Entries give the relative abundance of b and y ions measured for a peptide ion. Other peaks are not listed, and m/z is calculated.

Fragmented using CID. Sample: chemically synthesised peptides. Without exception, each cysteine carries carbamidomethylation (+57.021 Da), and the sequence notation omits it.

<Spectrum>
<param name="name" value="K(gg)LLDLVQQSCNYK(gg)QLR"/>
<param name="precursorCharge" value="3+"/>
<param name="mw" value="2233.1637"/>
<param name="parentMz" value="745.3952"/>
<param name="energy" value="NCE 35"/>
<mass>707.36 939.98 796.49 658.40 883.44 416.26 469.31 697.42 769.38 719.85 1182.57 1030.53 356.23 924.55 1095.54 935.51 584.34 591.79 821.46 825.92 655.82 1052.61 548.27 288.20 996.52 1310.63 973.99 526.81 570.32 909.96 462.78 788.89 1139.64 398.75 411.24 1438.69 329.70 468.26 650.34 1299.67 1576.78 1413.72</mass>
<i>100 91 60 41 41 36 36 36 32 30 29 28 27 27 27 26 23 22 21 19 18 16 15 14 14 13 11 10 9 9 7 7 7 6 6 5 4 4 4 2 2 1</i>
<annotation>"b(11)++" "y(14)++" "b(6)" "y(4)" "y(13)++" "y(3)" "b(3)" "b(5)" "y(11)++" "y(10)++" "y(8)" "b(15)++" "b(2)" "b(7)" "y(7)" "y(6)" "b(4)" "y(8)++" "y(5)" "y(12)++" "y(9)++" "b(8)" "y(7)++" "y(2)" "y(15)++" "y(9)" "b(14)++" "b(8)++" "b(9)++" "b(13)++" "b(7)++" "b(12)++" "b(9)" "b(6)++" "y(5)++" "y(10)" "y(4)++" "y(6)++" "b(10)++" "b(10)" "b(12)" "b(11)"</annotation>
</Spectrum>

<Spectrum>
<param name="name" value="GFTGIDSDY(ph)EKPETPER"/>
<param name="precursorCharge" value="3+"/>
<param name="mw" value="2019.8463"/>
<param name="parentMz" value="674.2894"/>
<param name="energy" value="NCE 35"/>
<mass>773.31 858.36 715.80 829.85 908.89 859.35 728.36 614.77 476.25 364.68 502.26 631.30 306.14 428.73 591.28 363.17 401.21 493.25 647.26 856.45 923.87 1165.41 205.10 304.16 760.30 793.34 1293.50</mass>
<i>100 72 31 17 17 12 11 10 8 6 5 5 4 4 4 2 2 2 2 2 2 2 1 1 1 1 1</i>
<annotation>"y(12)++" "y(14)++" "y(11)++" "y(13)++" "y(15)++" "b(15)++" "y(6)" "y(9)++" "b(5)" "y(6)++" "y(4)" "y(5)" "b(3)" "y(7)++" "b(6)" "b(4)" "y(3)" "y(8)++" "b(11)++" "y(7)" "b(16)++" "b(10)" "b(2)" "y(2)" "b(13)++" "b(8)" "b(11)"</annotation>
</Spectrum>

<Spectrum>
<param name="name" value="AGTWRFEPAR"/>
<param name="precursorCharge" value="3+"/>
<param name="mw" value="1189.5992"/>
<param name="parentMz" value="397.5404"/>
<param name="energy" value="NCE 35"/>
<mass>416.19 531.78 388.21 343.21 481.25 424.71 560.29 360.18 472.25 172.11 310.16 230.11 129.07 246.16 619.32 286.65 175.12 473.23 508.75 572.29 848.40 719.36</mass>
<i>100 99 91 87 70 55 31 14 14 12 12 11 9 8 8 7 6 6 4 4 3 2</i>
<annotation>"b(4)" "y(8)++" "y(6)++" "y(3)" "y(7)++" "b(7)++" "y(9)++" "b(6)++" "y(4)" "y(3)++" "y(5)++" "b(3)" "b(2)" "y(2)" "y(5)" "b(5)++" "y(1)" "b(8)++" "b(9)++" "b(5)" "b(7)" "b(6)"</annotation>
</Spectrum>

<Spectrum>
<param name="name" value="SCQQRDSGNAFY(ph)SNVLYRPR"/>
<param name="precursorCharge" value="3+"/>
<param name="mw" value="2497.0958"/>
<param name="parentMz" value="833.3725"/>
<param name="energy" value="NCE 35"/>
<mass>862.35 775.32 352.71 1113.97 502.79 704.42 733.35 803.49 272.17 1104.45 591.34 1247.59 402.25 919.37 428.27 459.27 1033.41 296.17 697.83 660.29 791.29 624.30 897.85 790.37 1004.56 1162.50 1251.52 1494.55 1794.69 504.19 552.73 818.89 848.31 626.26 997.97 1035.92 517.21 747.78 917.53 1126.02 1394.66 460.19 1907.77 330.65 376.13 1465.70 1581.58 248.07 431.68 1061.99 1695.62 954.39</mass>
<i>100 83 77 61 44 39 33 33 30 25 24 20 19 19 18 18 17 16 16 15 15 14 11 10 10 10 10 10 10 9 9 9 7 6 6 6 5 5 5 5 5 4 4 3 3 3 3 2 2 2 2 1</i>
<annotation>"b(7)" "b(6)" "y(5)++" "b(18)++" "y(8)++" "y(5)" "y(11)++" "y(6)" "y(2)" "b(10)" "y(4)" "y(9)" "y(6)++" "b(8)" "y(3)" "y(7)++" "b(9)" "y(4)++" "y(10)++" "b(5)" "b(13)++" "y(9)++" "b(15)++" "y(12)++" "y(8)" "b(19)++" "b(11)" "b(12)" "b(15)" "b(4)" "b(10)++" "y(13)++" "b(14)++" "b(11)++" "y(16)++" "b(17)++" "b(9)++" "b(12)++" "y(7)" "y(18)++" "y(10)" "b(8)++" "b(16)" "b(5)++" "b(3)" "y(11)" "b(13)" "b(2)" "b(7)++" "y(17)++" "b(14)" "b(16)++"</annotation>
</Spectrum>

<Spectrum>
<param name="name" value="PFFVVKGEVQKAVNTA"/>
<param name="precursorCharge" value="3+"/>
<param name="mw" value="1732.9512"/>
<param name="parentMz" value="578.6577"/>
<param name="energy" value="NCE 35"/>
<mass>745.42 818.96 245.13 622.35 715.41 772.44 671.89 822.96 392.20 491.27 590.33 452.75 502.28 731.40 1016.54 366.21 566.31 572.82 603.35 630.36 665.88 718.43 830.47 904.49 191.10 415.74 475.25 480.26</mass>
<i>100 19 11 11 11 9 8 8 6 5 4 3 3 3 3 2 2 2 2 2 2 2 2 2 1 1 1 1</i>
<annotation>"y(14)++" "y(15)++" "b(2)" "y(12)++" "b(13)++" "b(14)++" "y(13)++" "b(15)++" "b(3)" "b(4)" "b(5)" "b(8)++" "b(9)++" "y(7)" "y(10)" "y(7)++" "b(10)++" "y(11)++" "y(6)" "b(11)++" "b(12)++" "b(6)" "y(8)" "b(8)" "y(2)" "y(8)++" "y(5)" "y(9)++"</annotation>
</Spectrum>

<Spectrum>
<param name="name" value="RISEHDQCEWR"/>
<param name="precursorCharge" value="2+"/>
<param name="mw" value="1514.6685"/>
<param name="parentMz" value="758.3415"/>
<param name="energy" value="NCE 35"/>
<mass>738.35 778.33 1155.48 361.20 1030.42 486.27 623.33 1341.56 578.25 893.36 1359.57 671.29 650.27 866.41 1246.49 680.29 357.22 1026.44 1159.46 490.24 513.72 515.71</mass>
<i>100 72 44 41 19 13 8 7 6 6 6 5 4 4 4 3 2 2 2 1 1 1</i>
<annotation>"b(6)" "y(5)" "b(9)" "y(2)" "y(7)" "b(4)" "b(5)" "b(10)" "b(9)++" "y(6)" "y(10)" "b(10)++" "y(4)" "b(7)" "y(9)" "y(10)++" "b(3)" "b(8)" "y(8)" "y(3)" "b(8)++" "y(7)++"</annotation>
</Spectrum>

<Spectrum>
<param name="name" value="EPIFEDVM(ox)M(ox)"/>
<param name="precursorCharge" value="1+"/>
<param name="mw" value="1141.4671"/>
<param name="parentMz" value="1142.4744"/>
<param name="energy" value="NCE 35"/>
<mass>803.29 830.39 977.43 527.18 656.23 487.26 412.16 916.38 731.32 616.30 1013.43</mass>
<i>100 76 55 37 20 19 17 13 12 11 4</i>
<annotation>"y(6)" "b(7)" "b(8)" "y(4)" "y(5)" "b(4)" "y(3)" "y(7)" "b(6)" "b(5)" "y(8)"</annotation>
</Spectrum>

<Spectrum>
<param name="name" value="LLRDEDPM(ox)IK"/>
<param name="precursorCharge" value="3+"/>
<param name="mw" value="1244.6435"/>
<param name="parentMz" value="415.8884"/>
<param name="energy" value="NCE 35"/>
<mass>371.69 504.29 510.24 566.79 252.65 742.37 227.18 407.23 619.31 249.66 493.73 314.18 498.30 310.16 627.35 147.11 260.20 383.28 550.28 130.60 748.35 374.68</mass>
<i>100 91 87 87 31 11 10 10 8 7 7 6 6 5 4 3 3 3 3 2 2 1</i>
<annotation>"b(6)++" "y(4)" "y(8)++" "y(9)++" "y(4)++" "b(6)" "b(2)" "y(3)" "y(5)" "b(4)++" "b(8)++" "b(5)++" "b(4)" "y(5)++" "b(5)" "y(1)" "y(2)" "b(3)" "b(9)++" "y(2)++" "y(6)" "y(6)++"</annotation>
</Spectrum>

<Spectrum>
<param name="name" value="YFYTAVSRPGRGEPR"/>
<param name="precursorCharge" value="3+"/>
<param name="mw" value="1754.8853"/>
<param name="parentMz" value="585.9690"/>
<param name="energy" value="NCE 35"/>
<mass>742.87 272.17 723.38 641.85 796.92 311.14 678.35 555.81 649.84</mass>
<i>100 20 12 3 3 2 2 1 1</i>
<annotation>"b(13)++" "y(2)" "y(13)++" "y(12)++" "y(14)++" "b(2)" "b(12)++" "y(10)++" "b(11)++"</annotation>
</Spectrum>

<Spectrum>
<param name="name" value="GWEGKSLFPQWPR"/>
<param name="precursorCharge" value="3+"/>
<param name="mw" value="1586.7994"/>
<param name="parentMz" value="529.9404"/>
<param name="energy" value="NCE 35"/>
<mass>672.86 342.18 683.36 905.45 608.34 244.11 453.23 415.72 458.25 758.38 501.76 373.15 565.79 586.31 272.17 830.43 430.17 515.78 558.27 645.30 658.82 379.70 579.82</mass>
<i>100 96 43 36 23 21 19 13 11 9 8 6 6 5 3 3 2 2 2 2 2 1 1</i>
<annotation>"y(11)++" "y(5)++" "y(5)" "b(8)" "y(10)++" "b(2)" "b(8)++" "y(6)++" "y(3)" "b(7)" "b(9)++" "b(3)" "b(10)++" "y(4)" "y(2)" "y(6)" "b(4)" "y(8)++" "b(5)" "b(6)" "b(11)++" "b(7)++" "y(9)++"</annotation>
</Spectrum>